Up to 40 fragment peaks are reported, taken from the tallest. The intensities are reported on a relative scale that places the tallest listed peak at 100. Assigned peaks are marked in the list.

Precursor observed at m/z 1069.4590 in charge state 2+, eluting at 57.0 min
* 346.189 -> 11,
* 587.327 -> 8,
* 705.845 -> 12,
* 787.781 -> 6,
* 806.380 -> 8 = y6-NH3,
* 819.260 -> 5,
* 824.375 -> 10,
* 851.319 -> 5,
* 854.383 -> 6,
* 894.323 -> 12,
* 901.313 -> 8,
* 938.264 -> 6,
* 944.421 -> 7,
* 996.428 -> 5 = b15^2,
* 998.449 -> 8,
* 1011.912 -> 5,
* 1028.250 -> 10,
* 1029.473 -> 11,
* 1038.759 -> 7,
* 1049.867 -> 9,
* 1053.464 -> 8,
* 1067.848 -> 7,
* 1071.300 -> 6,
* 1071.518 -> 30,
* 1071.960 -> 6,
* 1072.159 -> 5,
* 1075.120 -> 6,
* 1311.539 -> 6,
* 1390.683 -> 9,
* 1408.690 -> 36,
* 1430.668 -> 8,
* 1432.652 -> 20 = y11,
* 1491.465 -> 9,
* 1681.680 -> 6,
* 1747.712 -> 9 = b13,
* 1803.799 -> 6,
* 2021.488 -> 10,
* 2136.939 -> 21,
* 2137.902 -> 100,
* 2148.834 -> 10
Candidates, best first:
#1 W[+31.9898]NEPFDETYTREM[+15.9949]PFK 0.35
#2 anything else 0.65
Measured neutral mass: 2136.903 Da

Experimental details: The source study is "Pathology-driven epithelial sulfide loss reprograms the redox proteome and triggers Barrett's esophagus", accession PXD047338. The sample is from Homo sapiens. Peptides were generated by digestion with trypsin. Recorded on timsTOF Pro 2.